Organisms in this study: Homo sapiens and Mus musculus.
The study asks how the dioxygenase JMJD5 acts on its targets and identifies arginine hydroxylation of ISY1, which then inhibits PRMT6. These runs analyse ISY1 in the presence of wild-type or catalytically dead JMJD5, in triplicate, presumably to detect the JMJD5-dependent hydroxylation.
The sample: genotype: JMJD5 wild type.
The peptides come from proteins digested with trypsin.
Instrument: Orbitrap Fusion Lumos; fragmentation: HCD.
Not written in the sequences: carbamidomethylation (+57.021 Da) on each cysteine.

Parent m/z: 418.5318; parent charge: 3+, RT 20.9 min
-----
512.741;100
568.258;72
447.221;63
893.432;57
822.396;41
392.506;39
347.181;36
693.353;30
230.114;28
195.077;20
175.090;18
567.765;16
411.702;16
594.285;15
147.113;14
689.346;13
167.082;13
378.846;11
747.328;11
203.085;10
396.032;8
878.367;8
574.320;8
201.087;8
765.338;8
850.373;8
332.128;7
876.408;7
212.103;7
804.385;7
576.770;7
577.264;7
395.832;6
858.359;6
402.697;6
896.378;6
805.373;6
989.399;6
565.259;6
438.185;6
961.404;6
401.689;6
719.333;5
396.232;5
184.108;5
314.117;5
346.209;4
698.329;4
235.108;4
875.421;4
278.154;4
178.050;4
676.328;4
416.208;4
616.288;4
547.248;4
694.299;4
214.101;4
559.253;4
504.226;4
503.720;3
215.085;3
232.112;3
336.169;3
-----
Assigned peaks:
147.113,y1
278.154,y2
438.185,y3
594.285,y4
693.353,y5
347.181,y5++
822.396,y6
411.702,y6++
893.432,y7
447.221,y7++
512.741,y8++
576.770,y9++
230.114,b2
577.264,y4-NH3
676.328,y5-NH3
804.385,y6-H2O
805.373,y6-NH3
402.697,y6-H2O++
875.421,y7-H2O
876.408,y7-NH3
504.226,y8-NH3++
567.765,y9-H2O++
568.258,y9-NH3++
212.103,b2-H2O
175.090,internal MA-CO
201.087,internal AE
203.085,internal MA
314.117,internal MAE-H2O
332.128,internal MAE
416.208,internal VRC
547.248,internal VRCM
Peptide call: TQMAEVRCMK
Match confidence: very strong, 99%
Competing matches: none
Mods: only the fixed ones
Elemental formula: C49H88N16O16S3
Monoisotopic mass: 1252.5726 Da
Precursor error: +0.7 ppm
Observed mass: 1252.574 Da